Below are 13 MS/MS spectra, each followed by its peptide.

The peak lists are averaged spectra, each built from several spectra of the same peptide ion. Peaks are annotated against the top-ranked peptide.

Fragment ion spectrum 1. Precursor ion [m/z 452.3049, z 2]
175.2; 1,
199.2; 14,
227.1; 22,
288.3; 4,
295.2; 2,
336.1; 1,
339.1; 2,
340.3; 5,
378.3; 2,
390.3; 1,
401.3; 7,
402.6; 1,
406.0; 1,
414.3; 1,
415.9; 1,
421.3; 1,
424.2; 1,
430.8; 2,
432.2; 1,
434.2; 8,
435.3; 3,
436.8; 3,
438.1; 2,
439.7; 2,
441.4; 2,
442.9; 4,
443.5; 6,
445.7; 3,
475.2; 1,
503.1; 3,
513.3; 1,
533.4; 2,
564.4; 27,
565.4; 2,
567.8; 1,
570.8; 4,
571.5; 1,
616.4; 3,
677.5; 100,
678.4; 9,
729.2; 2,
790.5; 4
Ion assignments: 288.3 y2 +LR | 401.3 y3 +L | 564.4 y4 +Y | 677.5 y5 +L | 790.5 y6 +L | 227.1 b2 +IL | 340.3 b3 +L | 616.4 b5 +YL | 199.2 a2 | 443.5 precursor-18^2+ | 565.4 y4 M+1 | 678.4 y5 M+1
What it could be:
1) ILLYLLR 90%
2) IILIYLR 10%
The fragments do not clearly separate these candidates.

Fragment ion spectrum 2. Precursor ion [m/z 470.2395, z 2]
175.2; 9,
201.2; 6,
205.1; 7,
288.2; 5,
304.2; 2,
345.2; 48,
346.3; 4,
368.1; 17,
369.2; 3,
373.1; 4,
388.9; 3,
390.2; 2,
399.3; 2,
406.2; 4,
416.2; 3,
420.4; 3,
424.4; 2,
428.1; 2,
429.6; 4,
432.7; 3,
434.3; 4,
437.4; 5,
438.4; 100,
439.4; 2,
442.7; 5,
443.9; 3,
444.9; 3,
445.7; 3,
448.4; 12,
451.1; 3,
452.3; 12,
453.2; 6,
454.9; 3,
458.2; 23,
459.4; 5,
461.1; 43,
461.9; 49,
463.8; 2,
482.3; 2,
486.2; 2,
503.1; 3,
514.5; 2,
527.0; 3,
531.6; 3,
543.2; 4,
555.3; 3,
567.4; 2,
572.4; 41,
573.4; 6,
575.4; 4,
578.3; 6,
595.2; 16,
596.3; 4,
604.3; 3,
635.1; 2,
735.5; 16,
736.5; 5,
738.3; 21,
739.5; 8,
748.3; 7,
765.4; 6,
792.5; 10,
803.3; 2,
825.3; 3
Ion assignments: 175.2 y1 +R | 288.2 y2 +I | 345.2 y3 +G | 458.2 y4 +I | 572.4 y5 +N | 735.5 y6 +Y | 792.5 y7 +G | 205.1 b2 +M[Oxidation]G | 368.1 b3 +Y | 482.3 b4 +N | 595.2 b5 +I | 765.4 b7 +GI | 578.3 b5-17 | 461.1 precursor-18^2+ | 369.2 b3 M+1 | 459.4 y4 M+1 | 573.4 y5 M+1 | 596.3 b5 M+1 | 736.5 y6 M+1
What it could be:
1) M[Oxidation]GYNIGIR 99%

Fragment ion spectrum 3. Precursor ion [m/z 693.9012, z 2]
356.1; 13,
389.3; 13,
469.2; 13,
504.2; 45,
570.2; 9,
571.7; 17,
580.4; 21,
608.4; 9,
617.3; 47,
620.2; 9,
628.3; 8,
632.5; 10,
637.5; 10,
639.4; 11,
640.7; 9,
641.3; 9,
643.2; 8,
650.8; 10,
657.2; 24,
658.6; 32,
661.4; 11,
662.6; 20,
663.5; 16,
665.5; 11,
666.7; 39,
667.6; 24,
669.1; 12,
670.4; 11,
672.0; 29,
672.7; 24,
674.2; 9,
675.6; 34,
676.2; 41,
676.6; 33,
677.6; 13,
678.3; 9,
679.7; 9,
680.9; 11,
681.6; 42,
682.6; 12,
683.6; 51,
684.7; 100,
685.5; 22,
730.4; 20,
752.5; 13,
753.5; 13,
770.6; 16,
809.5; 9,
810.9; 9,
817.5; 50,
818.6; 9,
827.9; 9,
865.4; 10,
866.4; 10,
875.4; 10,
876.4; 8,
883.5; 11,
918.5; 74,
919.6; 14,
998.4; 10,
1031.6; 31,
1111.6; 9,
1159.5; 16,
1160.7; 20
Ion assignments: 389.3 y3 +LTR | 504.2 y4 +D | 617.3 y5 +I | 730.4 y6 +I | 817.5 y7 +S | 918.5 y8 +T | 1031.6 y9 +L | 1159.5 y10 +Q | 580.4 y10^2+ | 637.5 y11^2+ +N | 356.1 b3 +INQ | 469.2 b4 +L | 570.2 b5 +T | 883.5 b8 +SII | 1111.6 b10 +DL | 639.4 b6-18 | 865.4 b8-18 | 684.7 precursor-18^2+ | 818.6 y7 M+1 | 919.6 y8 M+1
What it could be:
1) INQLTSIIDLTR 99%

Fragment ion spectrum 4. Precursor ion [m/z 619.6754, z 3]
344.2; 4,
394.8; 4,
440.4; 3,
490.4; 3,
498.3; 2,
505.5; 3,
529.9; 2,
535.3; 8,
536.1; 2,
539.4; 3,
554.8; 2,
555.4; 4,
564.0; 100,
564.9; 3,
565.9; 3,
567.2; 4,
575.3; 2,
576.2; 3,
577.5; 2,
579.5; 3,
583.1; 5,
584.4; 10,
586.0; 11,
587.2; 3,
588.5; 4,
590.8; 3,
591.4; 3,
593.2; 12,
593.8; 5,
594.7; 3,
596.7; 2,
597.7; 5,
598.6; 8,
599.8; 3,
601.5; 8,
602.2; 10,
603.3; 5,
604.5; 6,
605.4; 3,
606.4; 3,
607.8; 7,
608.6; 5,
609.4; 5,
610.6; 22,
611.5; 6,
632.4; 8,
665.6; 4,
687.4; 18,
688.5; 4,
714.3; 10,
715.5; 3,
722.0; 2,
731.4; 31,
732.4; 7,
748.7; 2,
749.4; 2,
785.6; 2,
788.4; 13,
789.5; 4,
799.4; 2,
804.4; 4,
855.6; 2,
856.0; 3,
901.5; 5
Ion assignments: 687.4 y6 | 788.4 y7 +T | 901.5 y8 +I | 564.0 y10^2+ +PQ | 632.4 b5 | 731.4 b6 +V | 535.3 b9^2+ +PQI | 586.0 b10^2+ +T | 714.3 b6-17 | 688.5 y6 M+1 | 732.4 b6 M+1 | 789.5 y7 M+1
What it could be:
1) IQNYIVPQITPEVSQK 90%

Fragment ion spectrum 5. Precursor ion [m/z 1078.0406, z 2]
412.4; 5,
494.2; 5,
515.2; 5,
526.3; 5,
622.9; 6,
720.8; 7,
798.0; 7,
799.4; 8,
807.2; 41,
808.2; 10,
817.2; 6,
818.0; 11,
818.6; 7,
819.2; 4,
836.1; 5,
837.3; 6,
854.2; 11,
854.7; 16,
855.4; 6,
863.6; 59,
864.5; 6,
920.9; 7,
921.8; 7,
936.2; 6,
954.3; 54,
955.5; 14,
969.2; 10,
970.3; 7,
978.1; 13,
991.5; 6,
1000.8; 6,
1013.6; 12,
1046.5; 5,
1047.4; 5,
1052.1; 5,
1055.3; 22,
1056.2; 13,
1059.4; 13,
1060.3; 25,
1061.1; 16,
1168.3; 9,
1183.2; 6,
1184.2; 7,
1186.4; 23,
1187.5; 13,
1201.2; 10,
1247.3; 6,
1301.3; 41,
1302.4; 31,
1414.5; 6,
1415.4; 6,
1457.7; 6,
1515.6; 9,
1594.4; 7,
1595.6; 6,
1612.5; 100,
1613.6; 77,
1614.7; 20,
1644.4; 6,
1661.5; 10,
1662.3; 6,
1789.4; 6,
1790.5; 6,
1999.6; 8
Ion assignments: 494.2 y4 | 954.3 y8 | 1055.3 y9 +T | 1186.4 y10 +M | 1301.3 y11 +D | 1414.5 y12 +I | 1515.6 y13 +T | 1612.5 y14 +P | 807.2 y14^2+ | 863.6 y15^2+ +L | 920.9 y16^2+ +D | 978.1 y17^2+ +N | 854.2 b8 | 969.2 b9 +D | 1201.2 b11 +MT | 1661.5 b15 | 936.2 y8-18 | 1168.3 y10-18 | 836.1 b8-18 | 837.3 b8-17 | 1183.2 b11-18 | 1184.2 b11-17 | 1644.4 b15-17 | 854.7 y15-18^2+ or y15-17^2+ | 970.3 b9 M+1 | 1056.2 y9 M+1 | 1187.5 y10 M+1 | 1302.4 y11 M+1 | 1415.4 y12 M+1 | 1613.6 y14 M+1 | 1662.3 b15 M+1
What it could be:
1) SLNDLPTIDMTPYAEKPIH 99%

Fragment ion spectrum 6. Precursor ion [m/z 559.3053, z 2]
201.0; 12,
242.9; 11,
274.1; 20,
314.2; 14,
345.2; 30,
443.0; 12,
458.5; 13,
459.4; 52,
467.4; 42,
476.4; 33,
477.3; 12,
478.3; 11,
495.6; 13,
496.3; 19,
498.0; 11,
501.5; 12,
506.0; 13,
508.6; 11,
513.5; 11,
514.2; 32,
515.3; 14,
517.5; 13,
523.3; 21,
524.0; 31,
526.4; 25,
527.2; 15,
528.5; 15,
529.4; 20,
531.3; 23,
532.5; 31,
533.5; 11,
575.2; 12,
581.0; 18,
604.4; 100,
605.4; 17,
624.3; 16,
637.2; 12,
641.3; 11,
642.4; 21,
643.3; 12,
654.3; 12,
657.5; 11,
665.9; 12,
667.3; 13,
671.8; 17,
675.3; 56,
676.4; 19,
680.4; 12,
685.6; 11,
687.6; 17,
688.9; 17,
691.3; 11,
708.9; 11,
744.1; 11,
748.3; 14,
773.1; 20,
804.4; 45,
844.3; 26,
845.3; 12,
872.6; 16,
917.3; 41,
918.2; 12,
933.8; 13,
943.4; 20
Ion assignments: 274.1 y2 +VR | 345.2 y3 +A | 476.4 y4 +M | 604.4 y6 +GA | 675.3 y7 +A | 804.4 y8 +E | 917.3 y9 +I | 459.4 y9^2+ | 201.0 b2 +SI | 314.2 b3 +I | 443.0 b4 +E | 514.2 b5 +A | 642.4 b7 +GA | 844.3 b9 +MA | 943.4 b10 +V | 496.3 b5-18 | 624.3 b7-18 | 477.3 y4 M+1 | 515.3 b5 M+1 | 605.4 y6 M+1 | 676.4 y7 M+1 | 845.3 b9 M+1 | 918.2 y9 M+1
What it could be:
1) SIIEAGAMAVR 99%

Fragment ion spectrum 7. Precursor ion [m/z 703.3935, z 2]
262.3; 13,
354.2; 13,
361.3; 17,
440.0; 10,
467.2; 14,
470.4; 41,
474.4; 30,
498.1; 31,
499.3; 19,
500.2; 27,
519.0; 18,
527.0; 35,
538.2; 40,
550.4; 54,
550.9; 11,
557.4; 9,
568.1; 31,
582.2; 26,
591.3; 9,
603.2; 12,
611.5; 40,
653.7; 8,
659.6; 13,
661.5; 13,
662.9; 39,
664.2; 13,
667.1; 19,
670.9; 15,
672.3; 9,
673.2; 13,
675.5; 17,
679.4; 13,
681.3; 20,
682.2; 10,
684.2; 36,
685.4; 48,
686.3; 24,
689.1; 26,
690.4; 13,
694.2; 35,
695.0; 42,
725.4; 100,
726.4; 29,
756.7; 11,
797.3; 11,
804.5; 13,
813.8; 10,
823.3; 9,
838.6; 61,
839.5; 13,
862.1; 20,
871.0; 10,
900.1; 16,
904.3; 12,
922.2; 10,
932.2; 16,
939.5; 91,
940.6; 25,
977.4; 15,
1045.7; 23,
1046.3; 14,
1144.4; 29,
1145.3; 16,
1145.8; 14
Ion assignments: 262.3 y2 +SR | 361.3 y3 +V | 474.4 y4 +L | 611.5 y5 +H | 725.4 y6 +N | 838.6 y7 +I | 939.5 y8 +T | 470.4 y8^2+ | 527.0 y9^2+ +I | 354.2 b3 +Q[Gln->pyro-Glu]IE | 467.2 b4 +I | 568.1 b5 +T | 681.3 b6 +I | 1045.7 b9 +NHL | 550.4 b5-18 | 694.2 precursor-18^2+ | 682.2 b6 M+1 | 726.4 y6 M+1 | 839.5 y7 M+1 | 940.6 y8 M+1
What it could be:
1) Q[Gln->pyro-Glu]IEITINHLVSR 99%

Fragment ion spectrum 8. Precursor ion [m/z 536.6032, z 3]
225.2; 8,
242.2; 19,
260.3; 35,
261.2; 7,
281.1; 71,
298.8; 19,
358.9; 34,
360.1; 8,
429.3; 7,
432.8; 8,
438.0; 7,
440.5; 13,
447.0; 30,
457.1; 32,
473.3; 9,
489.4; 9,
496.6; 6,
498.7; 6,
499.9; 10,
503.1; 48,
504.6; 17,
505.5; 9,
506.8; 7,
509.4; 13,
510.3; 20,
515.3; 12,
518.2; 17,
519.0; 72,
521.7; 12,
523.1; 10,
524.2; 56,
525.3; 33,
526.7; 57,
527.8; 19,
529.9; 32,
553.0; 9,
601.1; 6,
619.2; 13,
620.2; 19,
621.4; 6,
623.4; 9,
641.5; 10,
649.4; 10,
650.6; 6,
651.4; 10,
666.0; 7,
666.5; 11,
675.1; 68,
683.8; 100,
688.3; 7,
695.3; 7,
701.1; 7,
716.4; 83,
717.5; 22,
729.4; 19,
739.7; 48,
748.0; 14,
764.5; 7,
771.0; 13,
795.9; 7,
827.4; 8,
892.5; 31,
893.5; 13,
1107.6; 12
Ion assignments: 260.3 y2 +LK | 619.2 y5 +DED | 716.4 y6 +P | 358.9 y6^2+ | 440.5 y7^2+ +Y | 620.2 y10^2+ +PFD | 683.8 y11^2+ +K | 748.0 y12^2+ +Q | 242.2 b2 +LQ | 729.4 b6 | 892.5 b7 +Y | 447.0 b7^2+ | 553.0 b9^2+ +PD | 675.1 b11^2+ +ED | 225.2 b2-17 | 438.0 b7-18^2+ | 666.0 b11-18^2+ | 717.5 y6 M+1 | 893.5 b7 M+1
What it could be:
1) LQKPFDYPDEDLK 99%

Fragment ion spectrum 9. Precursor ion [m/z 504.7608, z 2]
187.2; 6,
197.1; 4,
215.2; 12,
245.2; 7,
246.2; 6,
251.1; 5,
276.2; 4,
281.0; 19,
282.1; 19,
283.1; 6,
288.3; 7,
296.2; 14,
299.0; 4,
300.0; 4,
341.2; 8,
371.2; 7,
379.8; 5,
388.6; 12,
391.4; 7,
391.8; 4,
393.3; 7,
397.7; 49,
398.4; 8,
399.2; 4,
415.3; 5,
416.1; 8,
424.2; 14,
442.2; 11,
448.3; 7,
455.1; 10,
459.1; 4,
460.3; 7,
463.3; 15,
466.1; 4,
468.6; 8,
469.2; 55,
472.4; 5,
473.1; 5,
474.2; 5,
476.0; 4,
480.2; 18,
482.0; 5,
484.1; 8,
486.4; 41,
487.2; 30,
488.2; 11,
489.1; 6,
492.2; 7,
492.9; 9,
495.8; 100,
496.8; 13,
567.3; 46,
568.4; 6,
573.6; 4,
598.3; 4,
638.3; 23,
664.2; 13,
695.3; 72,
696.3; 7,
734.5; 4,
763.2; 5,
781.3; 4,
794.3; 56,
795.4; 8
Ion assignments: 393.3 y3 +M[Oxidation]AR | 480.2 y4 +S | 567.3 y5 +S | 638.3 y6 +A | 695.3 y7 +G | 794.3 y8 +V | 397.7 y8^2+ | 215.2 b2 +LT | 371.2 b4 +VG | 442.2 b5 +A | 463.3 y4-17 | 197.1 b2-18 | 296.2 b3-18 | 424.2 b5-18 | 598.3 b7-18 | 187.2 a2 | 495.8 precursor-18^2+ | 568.4 y5 M+1 | 696.3 y7 M+1 | 795.4 y8 M+1
What it could be:
1) LTVGASSM[Oxidation]AR 99%

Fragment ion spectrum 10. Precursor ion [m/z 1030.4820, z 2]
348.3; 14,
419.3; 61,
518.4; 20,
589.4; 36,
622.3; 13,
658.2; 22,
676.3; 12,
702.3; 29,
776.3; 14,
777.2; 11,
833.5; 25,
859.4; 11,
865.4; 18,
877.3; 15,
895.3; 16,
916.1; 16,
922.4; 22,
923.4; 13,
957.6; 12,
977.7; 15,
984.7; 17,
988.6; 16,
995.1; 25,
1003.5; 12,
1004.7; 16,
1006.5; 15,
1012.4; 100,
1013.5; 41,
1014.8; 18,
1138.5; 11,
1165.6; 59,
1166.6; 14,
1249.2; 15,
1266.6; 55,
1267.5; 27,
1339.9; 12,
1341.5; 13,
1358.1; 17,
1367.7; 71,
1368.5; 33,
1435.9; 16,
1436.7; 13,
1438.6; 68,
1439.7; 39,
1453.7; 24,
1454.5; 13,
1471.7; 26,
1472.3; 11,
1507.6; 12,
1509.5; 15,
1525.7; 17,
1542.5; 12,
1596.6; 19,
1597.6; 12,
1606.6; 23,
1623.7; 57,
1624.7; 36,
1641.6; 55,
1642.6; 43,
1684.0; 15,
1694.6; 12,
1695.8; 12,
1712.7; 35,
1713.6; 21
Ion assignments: 348.3 y3 +SNK | 419.3 y4 +A | 518.4 y5 +V | 589.4 y6 +A | 702.3 y7 +I | 865.4 y8 +Y | 922.4 y9 +G | 1165.6 y11 +EN | 1266.6 y12 +T | 1367.7 y13 +T | 1438.6 y14 +A | 1509.5 y15 +A | 1596.6 y16 +S | 1684.0 y17 +S | 916.1 y18^2+ +F | 622.3 b6 | 895.3 b9 +ATT | 1138.5 b11 +EN | 1471.7 b14 +GYI | 1542.5 b15 +A | 1641.6 b16 +V | 1712.7 b17 +A | 676.3 b7-17 | 776.3 b8-18 | 877.3 b9-18 | 1006.5 b10-18 | 1341.5 b13-17 | 1453.7 b14-18 | 1525.7 b15-17 | 1623.7 b16-18 | 1694.6 b17-18 | 923.4 y9 M+1 | 1166.6 y11 M+1 | 1267.5 y12 M+1 | 1368.5 y13 M+1 | 1439.7 y14 M+1 | 1454.5 b14-18 M+1 | 1597.6 y16 M+1 | 1624.7 b16-18 M+1 | 1642.6 b16 M+1 | 1713.6 b17 M+1
What it could be:
1) NDFSSAATTENGYIAVASNK 99%

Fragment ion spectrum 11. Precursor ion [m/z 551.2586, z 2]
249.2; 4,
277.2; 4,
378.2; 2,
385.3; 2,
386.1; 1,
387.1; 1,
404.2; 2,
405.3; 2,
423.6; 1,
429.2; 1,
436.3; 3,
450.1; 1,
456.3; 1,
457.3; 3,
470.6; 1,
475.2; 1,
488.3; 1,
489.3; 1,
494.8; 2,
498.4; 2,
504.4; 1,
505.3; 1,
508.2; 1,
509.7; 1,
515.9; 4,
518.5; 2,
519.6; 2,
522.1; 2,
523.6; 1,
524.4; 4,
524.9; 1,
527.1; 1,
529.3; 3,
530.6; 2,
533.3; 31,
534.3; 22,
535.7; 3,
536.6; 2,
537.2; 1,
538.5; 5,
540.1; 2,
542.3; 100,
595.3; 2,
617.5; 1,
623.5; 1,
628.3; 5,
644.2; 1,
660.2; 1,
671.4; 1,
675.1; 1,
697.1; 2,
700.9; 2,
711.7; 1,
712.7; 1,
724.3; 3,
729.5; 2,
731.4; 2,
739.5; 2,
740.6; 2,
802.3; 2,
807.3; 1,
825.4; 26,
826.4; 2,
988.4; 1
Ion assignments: 524.4 y4 | 595.3 y5 +A | 724.3 y6 +E | 825.4 y7 +T | 277.2 b2 +IY | 404.2 y7-18^2+ | 249.2 a2 | 542.3 precursor-18^2+ | 826.4 y7 M+1
What it could be:
1) IYTEADFDK 98%

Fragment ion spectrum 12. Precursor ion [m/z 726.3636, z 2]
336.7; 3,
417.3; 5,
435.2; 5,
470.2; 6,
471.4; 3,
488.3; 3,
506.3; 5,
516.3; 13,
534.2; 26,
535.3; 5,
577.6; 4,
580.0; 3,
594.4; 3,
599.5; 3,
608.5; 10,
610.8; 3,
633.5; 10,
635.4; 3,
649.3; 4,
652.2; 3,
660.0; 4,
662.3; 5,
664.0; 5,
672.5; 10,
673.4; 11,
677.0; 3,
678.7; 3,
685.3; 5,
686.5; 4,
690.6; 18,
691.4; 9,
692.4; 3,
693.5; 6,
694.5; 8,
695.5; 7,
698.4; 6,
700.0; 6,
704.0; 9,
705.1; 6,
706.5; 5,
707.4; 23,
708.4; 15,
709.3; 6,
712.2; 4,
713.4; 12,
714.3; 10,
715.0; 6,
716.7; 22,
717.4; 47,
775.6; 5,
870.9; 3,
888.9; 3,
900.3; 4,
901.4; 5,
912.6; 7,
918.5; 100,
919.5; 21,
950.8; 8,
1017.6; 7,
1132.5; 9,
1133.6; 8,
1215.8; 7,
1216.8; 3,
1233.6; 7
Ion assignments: 594.4 y5 | 708.4 y6 +N | 918.5 y8 +PL | 1017.6 y9 +V | 1132.5 y10 +D | 1233.6 y11 +T | 435.2 b4 | 534.2 b5 +V | 901.4 y8-17 | 608.5 y11-18^2+ | 516.3 b5-18 | 506.3 a5 | 717.4 precursor-18^2+ | 535.3 b5 M+1 | 709.3 y6 M+1 | 919.5 y8 M+1
What it could be:
1) M[Oxidation]ATDVPLNFQATK 99%

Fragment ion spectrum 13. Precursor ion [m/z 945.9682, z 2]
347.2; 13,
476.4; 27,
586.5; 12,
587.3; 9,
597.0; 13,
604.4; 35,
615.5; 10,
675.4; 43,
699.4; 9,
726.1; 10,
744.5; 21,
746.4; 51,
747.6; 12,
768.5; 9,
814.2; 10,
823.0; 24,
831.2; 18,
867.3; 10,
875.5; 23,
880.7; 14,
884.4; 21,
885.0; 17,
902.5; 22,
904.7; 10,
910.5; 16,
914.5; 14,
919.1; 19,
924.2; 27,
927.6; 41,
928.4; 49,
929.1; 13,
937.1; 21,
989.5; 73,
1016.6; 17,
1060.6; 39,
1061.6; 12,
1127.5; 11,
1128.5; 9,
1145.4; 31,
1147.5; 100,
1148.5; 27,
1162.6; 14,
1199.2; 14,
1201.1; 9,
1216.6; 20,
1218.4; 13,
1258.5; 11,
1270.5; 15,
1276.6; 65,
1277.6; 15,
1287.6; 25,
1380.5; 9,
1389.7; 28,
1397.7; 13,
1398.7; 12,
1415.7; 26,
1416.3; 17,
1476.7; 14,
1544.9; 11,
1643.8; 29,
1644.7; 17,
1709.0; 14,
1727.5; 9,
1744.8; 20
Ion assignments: 347.2 y3 +VTK | 476.4 y4 +E | 604.4 y5 +Q | 675.4 y6 +A | 746.4 y7 +A | 875.5 y8 +E | 989.5 y9 +N | 1060.6 y10 +A | 1147.5 y11 +S | 1276.6 y12 +E | 1389.7 y13 +L | 1476.7 y14 +S | 615.5 b6 | 744.5 b7 +E | 902.5 b9 +SA | 1016.6 b10 +N | 1145.4 b11 +E | 1216.6 b12 +A | 1287.6 b13 +A | 1415.7 b14 +Q | 1643.8 b16 +EV | 1744.8 b17 +T | 884.4 b9-18 | 1127.5 b11-18 | 1397.7 b14-18 | 937.1 precursor-18^2+ | 747.6 y7 M+1 | 1061.6 y10 M+1 | 1148.5 y11 M+1 | 1277.6 y12 M+1 | 1644.7 b16 M+1
What it could be:
1) LDVSSLESANEAAQEVTK 99%

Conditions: The sample comes from Schizosaccharomyces pombe. Spectra were acquired by CID fragmentation. Fragment masses are of low resolution, good to about 0.5 m/z.